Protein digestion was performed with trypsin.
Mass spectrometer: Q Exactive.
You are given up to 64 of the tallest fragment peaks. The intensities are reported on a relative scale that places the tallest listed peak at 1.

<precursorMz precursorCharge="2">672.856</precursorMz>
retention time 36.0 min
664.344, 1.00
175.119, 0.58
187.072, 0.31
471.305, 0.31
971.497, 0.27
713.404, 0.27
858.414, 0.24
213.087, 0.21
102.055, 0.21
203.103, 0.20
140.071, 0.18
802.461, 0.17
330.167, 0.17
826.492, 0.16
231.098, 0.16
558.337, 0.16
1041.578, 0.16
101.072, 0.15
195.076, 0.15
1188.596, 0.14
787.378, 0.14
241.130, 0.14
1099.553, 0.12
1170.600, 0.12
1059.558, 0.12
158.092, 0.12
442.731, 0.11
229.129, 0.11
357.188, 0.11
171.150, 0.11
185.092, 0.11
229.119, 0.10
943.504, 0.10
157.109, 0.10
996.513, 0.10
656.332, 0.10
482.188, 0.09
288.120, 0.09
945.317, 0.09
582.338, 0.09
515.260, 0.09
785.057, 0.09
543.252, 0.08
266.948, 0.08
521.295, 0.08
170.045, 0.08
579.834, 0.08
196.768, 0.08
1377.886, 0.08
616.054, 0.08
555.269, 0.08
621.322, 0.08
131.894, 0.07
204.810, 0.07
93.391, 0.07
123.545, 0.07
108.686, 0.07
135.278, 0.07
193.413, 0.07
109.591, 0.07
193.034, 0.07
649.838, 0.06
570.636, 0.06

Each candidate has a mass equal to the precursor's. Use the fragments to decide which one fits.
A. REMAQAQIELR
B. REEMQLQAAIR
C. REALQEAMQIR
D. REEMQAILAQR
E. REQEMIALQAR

Option E. Matched ions (b and y): 4 for A, 6 for B, 5 for C, 6 for D and 11 for E.

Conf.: 99%
Peak assignments: 101.072 = Imm-Q, 102.055 = Imm-E, 157.109 = y1-H2O, 158.092 = y1-NH3, 175.119 = y1, 229.129 = y2-NH3, 357.188 = y3-NH3, 515.260 = a4, 543.252 = b4, 558.337 = y5, 664.344 = p-NH3++, 787.378 = b6, 802.461 = y7, 858.414 = b7, 943.504 = a8, 971.497 = b8, 1059.558 = y9, 1099.553 = b9, 1170.600 = b10, 1188.596 = y10